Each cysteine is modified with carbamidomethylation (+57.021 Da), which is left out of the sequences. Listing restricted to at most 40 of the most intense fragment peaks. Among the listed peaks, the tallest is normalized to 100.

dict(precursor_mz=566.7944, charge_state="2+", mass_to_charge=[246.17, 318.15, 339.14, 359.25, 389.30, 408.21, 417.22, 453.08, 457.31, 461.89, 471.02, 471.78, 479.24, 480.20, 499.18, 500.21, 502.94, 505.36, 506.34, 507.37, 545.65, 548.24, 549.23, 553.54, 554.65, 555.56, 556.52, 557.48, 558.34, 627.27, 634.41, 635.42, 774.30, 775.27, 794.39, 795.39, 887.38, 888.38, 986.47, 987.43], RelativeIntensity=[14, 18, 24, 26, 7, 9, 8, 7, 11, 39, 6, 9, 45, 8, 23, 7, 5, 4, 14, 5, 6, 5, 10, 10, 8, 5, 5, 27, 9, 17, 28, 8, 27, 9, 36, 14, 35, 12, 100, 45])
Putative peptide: (-17.03)-QVQCAGFLVK [very high, 99%]
Mods: cyclisation to pyroglutamate on the N-terminus; Monoisotopic mass: 1131.5747 Da; Precursor error: -0.4 ppm; Backbone bonds with an ion: 7 of 9; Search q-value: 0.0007; Precursor neutral mass: 1131.574 Da
Matched peaks:
986.47	b9
987.43	b9 M+1
461.89	y8 2+
794.39	y7
887.38	b8
634.41	y6
774.30	b7
359.25	y3
339.14	b3
499.18	b4
318.15	y6 2+
627.27	b6
795.39	y7 M+1
506.34	y4
246.17	y2
888.38	b8 M+1
775.27	b7 M+1
635.42	y6 M+1
500.21	b4 M+1
507.37	y4 M+1

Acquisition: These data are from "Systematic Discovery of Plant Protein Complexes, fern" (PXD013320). Organism of origin: Ceratopteris richardii. The protein sample was treated with trypsin for digestion. Acquisition was done on Orbitrap Fusion. Low-resolution MS/MS; allow 0.5 m/z on fragment masses.